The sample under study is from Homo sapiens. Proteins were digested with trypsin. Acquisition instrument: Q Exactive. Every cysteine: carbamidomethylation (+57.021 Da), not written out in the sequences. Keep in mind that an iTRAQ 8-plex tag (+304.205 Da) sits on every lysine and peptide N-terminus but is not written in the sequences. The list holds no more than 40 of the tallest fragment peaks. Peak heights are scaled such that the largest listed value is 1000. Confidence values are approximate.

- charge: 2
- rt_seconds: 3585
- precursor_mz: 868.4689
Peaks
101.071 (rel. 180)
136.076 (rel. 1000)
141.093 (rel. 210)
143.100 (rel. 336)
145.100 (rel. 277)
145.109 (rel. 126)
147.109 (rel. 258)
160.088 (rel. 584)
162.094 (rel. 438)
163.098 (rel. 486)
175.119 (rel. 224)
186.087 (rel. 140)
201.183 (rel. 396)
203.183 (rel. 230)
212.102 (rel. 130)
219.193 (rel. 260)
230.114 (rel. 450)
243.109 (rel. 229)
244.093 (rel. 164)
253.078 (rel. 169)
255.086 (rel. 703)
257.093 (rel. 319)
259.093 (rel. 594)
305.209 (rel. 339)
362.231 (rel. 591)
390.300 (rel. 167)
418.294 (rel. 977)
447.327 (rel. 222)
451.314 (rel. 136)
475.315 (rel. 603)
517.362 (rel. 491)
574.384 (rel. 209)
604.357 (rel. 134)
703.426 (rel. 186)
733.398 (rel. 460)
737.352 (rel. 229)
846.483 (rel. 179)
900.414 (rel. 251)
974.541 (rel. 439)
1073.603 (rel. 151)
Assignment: LGEELQVTTVTQN - near certain
Mods: only the fixed ones | Chemical formula: C67[13C]7H126N19[15N]O27 | Monoisotopic mass: 1734.9306 Da | Precursor error: -4.3 ppm | Share of listed intensity explained: 29% | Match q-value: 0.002 | Source protein: Tenascin-X (TNXB, P22105) | Location: 1778-1790 | Neutral mass: 1734.923 Da | Stretches of unproven order: T8-N13
Ions assigned:
418.294  b1+
475.315  b2+
733.398  b4+
974.541  b6+
305.209  tag ion
243.109  y2-H2O+
101.071  immonium Q
846.483  b5+
390.300  a1+
244.093  y2-NH3+
1073.603  b7+
604.357  b3+